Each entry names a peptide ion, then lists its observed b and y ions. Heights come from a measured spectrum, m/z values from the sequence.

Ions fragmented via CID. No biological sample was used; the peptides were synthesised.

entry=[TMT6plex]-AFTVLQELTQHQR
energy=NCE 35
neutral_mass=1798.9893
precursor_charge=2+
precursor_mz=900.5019
301.21	58 <b1>
303.18	6 <y2>
440.24	28 <y3>
448.28	31 <b2>
456.24	8 <y7^2>
520.27	3 <y8^2>
549.32	56 <b3>
568.30	25 <y4>
576.81	14 <y9^2>
626.34	6 <y10^2>
648.39	58 <b4>
669.34	47 <y5>
676.87	14 <y11^2>
749.42	22 <b11^2>
750.40	33 <y12^2>
761.48	75 <b5>
782.43	89 <y6>
813.45	58 <b12^2>
889.53	44 <b6>
911.47	42 <y7>
1018.58	89 <b7>
1039.53	72 <y8>
1131.66	39 <b8>
1152.61	100 <y9>
1232.71	25 <b9>
1251.68	44 <y10>
1352.73	39 <y11>
1360.77	11 <b10>
1497.83	14 <b11>
1499.80	44 <y12>
1625.88	19 <b12>
END

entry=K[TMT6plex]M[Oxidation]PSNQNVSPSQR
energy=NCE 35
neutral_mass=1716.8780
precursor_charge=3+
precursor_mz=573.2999
175.12	12 <y1>
244.13	5 <y4^2>
253.15	5 <b2^2>
287.65	2 <y5^2>
301.68	2 <b3^2>
303.18	5 <y2>
345.20	20 <b4^2>
390.21	12 <y3>
402.22	5 <b5^2>
458.24	20 <y8^2>
466.25	24 <b6^2>
487.26	100 <y4>
505.30	49 <b2>
515.26	46 <y9^2>
523.27	41 <b7^2>
558.77	39 <y10^2>
602.35	10 <b3>
607.30	93 <y11^2>
616.32	80 <b9^2>
673.36	27 <y6>
689.39	17 <b4>
708.36	5 <b11^2>
772.39	15 <b12^2>
787.41	20 <y7>
803.43	5 <b5>
915.46	7 <y8>
931.49	5 <b6>
1029.51	12 <y9>
END

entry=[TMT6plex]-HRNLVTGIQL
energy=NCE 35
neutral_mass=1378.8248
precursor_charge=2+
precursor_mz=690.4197
260.16	2 <y2>
367.23	1 <b1>
425.27	3 <b5^2>
430.27	3 <y4>
475.79	4 <b6^2>
504.30	15 <b7^2>
507.31	1 <y9^2>
523.33	3 <b2>
531.31	7 <y5>
560.84	26 <b8^2>
624.87	100 <b9^2>
630.38	1 <y6>
637.37	3 <b3>
750.46	2 <b4>
849.53	8 <b5>
950.57	2 <b6>
1007.59	3 <b7>
1013.61	3 <y9>
1120.68	7 <b8>
END

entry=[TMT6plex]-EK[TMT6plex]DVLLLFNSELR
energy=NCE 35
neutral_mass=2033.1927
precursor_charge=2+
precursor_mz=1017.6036
359.21	3 <b1>
504.28	6 <y4>
578.87	21 <b6^2>
618.32	6 <y5>
635.41	21 <b7^2>
708.95	9 <b8^2>
716.47	15 <b2>
765.39	15 <y6>
765.97	15 <b9^2>
809.48	6 <b10^2>
831.50	100 <b3>
838.50	52 <y12^2>
874.01	67 <b11^2>
878.47	15 <y7>
930.57	33 <b4>
991.56	24 <y8>
1043.65	18 <b5>
1104.64	15 <y9>
1156.73	21 <b6>
1203.71	79 <y10>
1269.82	18 <b7>
1318.74	12 <y11>
1416.89	12 <b8>
1530.93	6 <b9>
1675.99	6 <y12>
1747.00	15 <b11>
1860.09	18 <b12>
END

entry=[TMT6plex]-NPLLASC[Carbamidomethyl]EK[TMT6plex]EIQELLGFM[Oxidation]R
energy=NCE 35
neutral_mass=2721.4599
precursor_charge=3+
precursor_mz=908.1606
344.21	50 <b1>
800.94	75 <b10^2>
857.48	25 <b11^2>
881.45	50 <y7>
986.03	75 <b13^2>
1042.58	50 <b14^2>
1099.12	50 <b15^2>
1127.63	25 <b16^2>
1190.13	100 <y18^2>
1251.64	75 <y10>
END

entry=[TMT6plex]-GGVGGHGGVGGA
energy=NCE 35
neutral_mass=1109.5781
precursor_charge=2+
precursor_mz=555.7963
204.10	3 <y3>
303.17	1 <y4>
344.21	2 <b2>
347.70	14 <b6^2>
360.19	2 <y5>
376.21	22 <b7^2>
384.19	2 <y10^2>
404.72	93 <b8^2>
417.21	9 <y6>
443.28	6 <b3>
454.25	58 <b9^2>
482.76	69 <b10^2>
500.30	12 <b4>
511.27	100 <b11^2>
611.29	2 <y8>
668.31	4 <y9>
694.38	29 <b6>
751.40	10 <b7>
808.43	5 <b8>
907.49	1 <b9>
END

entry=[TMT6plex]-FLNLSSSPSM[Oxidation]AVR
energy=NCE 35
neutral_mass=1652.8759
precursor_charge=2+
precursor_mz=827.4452
345.22	9 <y3>
377.24	63 <b1>
490.32	57 <b2>
492.26	4 <y4>
579.29	4 <y5>
582.79	2 <y11^2>
604.37	91 <b3>
676.34	39 <y6>
717.45	100 <b4>
763.38	41 <y7>
804.48	93 <b5>
850.41	33 <y8>
891.51	48 <b6>
937.44	91 <y9>
978.55	78 <b7>
1050.52	35 <y10>
1075.60	4 <b8>
1162.63	15 <b9>
1164.57	61 <y11>
1277.65	61 <y12>
1309.67	15 <b10>
1380.70	9 <b11>
1479.77	35 <b12>
END

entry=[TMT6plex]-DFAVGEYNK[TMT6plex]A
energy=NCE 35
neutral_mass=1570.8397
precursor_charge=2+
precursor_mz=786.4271
345.20	24 <b1>
427.23	2 <y5^2>
447.31	8 <y2>
455.75	1 <y6^2>
492.27	19 <b2>
505.28	1 <y7^2>
540.80	2 <y8^2>
561.36	11 <y3>
563.30	40 <b3>
614.33	3 <y9^2>
662.37	35 <b4>
719.39	17 <b5>
724.42	28 <y4>
741.90	100 <b9^2>
848.44	18 <b6>
853.46	8 <y5>
910.48	51 <y6>
1009.55	21 <y7>
1011.50	9 <b7>
1080.59	14 <y8>
1125.54	6 <b8>
1227.66	17 <y9>
END

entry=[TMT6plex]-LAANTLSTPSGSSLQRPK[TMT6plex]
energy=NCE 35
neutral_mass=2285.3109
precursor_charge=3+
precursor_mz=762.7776
315.22	10 <y3^2>
343.25	21 <b1>
376.28	14 <y1>
379.25	2 <y4^2>
414.29	27 <b2>
435.79	3 <y5^2>
473.33	40 <y2>
479.31	4 <y6^2>
485.33	22 <b3>
522.82	4 <y7^2>
551.33	4 <y8^2>
599.37	23 <b4>
629.43	8 <y3>
643.37	100 <y10^2>
693.90	27 <y11^2>
700.42	35 <b5>
737.41	49 <y12^2>
757.49	3 <y4>
793.96	15 <y13^2>
813.50	26 <b6>
844.48	22 <y14^2>
870.57	5 <y5>
900.54	22 <b7>
901.50	29 <y15^2>
907.50	28 <b16^2>
937.02	13 <y16^2>
956.03	8 <b17^2>
957.60	13 <y6>
972.54	58 <y17^2>
1001.58	24 <b8>
1044.64	7 <y7>
1101.66	8 <y8>
1185.67	2 <b10>
1188.69	6 <y9>
1242.69	2 <b11>
1285.74	41 <y10>
1329.72	1 <b12>
1386.79	3 <y11>
1473.82	11 <y12>
1586.91	2 <y13>
1657.90	1 <b15>
END

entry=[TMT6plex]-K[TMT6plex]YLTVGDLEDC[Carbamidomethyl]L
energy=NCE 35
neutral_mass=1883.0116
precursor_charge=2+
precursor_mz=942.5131
292.13	1 <y2>
407.16	1 <y3>
560.86	4 <b6^2>
587.43	6 <b1>
618.37	60 <b7^2>
649.29	3 <y5>
674.92	13 <b8^2>
739.44	29 <b9^2>
750.49	5 <b2>
796.95	100 <b10^2>
821.33	5 <y7>
863.58	18 <b3>
876.97	28 <b11^2>
920.40	10 <y8>
964.62	7 <b4>
1021.45	3 <y9>
1063.69	12 <b5>
1120.71	3 <b6>
1134.53	1 <y10>
1235.74	12 <b7>
1297.60	2 <y11>
1348.82	4 <b8>
1477.87	4 <b9>
1592.89	3 <b10>
END

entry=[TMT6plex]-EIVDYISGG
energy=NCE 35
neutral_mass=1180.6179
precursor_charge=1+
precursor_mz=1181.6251
472.30	17 <b2>
571.37	13 <b3>
686.39	100 <b4>
849.46	91 <b5>
962.54	91 <b6>
1049.57	35 <b7>
1106.59	23 <b8>
END

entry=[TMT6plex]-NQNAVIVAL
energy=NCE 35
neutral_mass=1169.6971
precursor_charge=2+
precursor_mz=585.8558
302.21	22 <y3>
415.29	33 <y4>
472.27	33 <b2>
514.36	22 <y5>
756.42	44 <b5>
869.50	100 <b6>
968.57	22 <b7>
END